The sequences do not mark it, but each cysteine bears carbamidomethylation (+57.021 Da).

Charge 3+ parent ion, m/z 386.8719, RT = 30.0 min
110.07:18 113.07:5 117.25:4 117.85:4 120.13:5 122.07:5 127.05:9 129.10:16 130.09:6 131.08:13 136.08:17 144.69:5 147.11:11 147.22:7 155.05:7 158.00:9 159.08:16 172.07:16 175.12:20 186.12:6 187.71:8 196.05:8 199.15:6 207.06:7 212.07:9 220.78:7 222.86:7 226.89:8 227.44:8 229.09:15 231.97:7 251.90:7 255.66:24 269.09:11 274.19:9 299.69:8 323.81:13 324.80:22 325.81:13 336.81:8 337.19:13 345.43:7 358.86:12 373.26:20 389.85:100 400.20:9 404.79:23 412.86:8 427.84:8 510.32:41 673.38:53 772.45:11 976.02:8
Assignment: TGNNVYHVVR
Conf.: 99%
Modifications: none
Precursor mass error: -0.2 ppm
Intensity explained: 37%
Backbone bonds with an ion: 7 of 9
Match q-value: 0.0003
Species: Plasmodium berghei
Order not shown by the fragments: T1-G2
What each peak is: y5 673.38, y4 510.32, y4 2+ 255.66, y3 373.26, y1 175.12, imm H 110.07, imm Y 136.08, b2 159.08, a2 131.08, y5 2+ 337.19, y6 772.45, y2 274.19, internal-VYH 400.20

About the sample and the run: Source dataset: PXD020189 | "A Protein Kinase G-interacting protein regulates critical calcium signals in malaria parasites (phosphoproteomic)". The sample is from Plasmodium berghei ANKA. Experimental condition: strain: ANKA. Protein cleavage by trypsin. MS/MS acquired on Orbitrap Fusion Lumos.